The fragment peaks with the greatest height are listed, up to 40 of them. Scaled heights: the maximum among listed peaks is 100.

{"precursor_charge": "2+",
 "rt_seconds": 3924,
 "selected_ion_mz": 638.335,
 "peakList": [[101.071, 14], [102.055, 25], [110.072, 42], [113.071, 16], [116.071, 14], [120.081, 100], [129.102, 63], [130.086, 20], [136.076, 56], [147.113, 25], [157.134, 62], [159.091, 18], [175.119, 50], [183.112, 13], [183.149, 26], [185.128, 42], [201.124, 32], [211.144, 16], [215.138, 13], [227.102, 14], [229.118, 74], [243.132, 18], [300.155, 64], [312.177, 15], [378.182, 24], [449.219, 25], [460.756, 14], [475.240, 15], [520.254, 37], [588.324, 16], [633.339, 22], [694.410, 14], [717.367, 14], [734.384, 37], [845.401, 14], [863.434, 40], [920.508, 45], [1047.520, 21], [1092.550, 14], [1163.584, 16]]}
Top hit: IDALETLAAC(cam)AK
Conf.: 99%
Modifications: carbamidomethylation on C10
Calculated mass: 1274.6540 Da
Share of listed intensity explained: 42%
Bond coverage: 9 of 11
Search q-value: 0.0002
Order not shown by the fragments: I1-D2, C10-A11
Assignments: 147.113 -> y1, 378.182 -> y3, 449.219 -> y4, 520.254 -> y5, 633.339 -> y6, 734.384 -> y7, 863.434 -> y8, 229.118 -> b2, 300.155 -> b3, 129.102 -> y1-H2O, 130.086 -> y1-NH3, 717.367 -> y7-NH3, 201.124 -> a2, 102.055 -> immonium E

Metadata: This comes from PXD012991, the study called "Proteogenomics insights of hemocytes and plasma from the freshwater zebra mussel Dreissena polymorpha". The biological material was derived from Dreissena polymorpha. Cleavage enzyme: trypsin. Acquisition instrument: Q Exactive.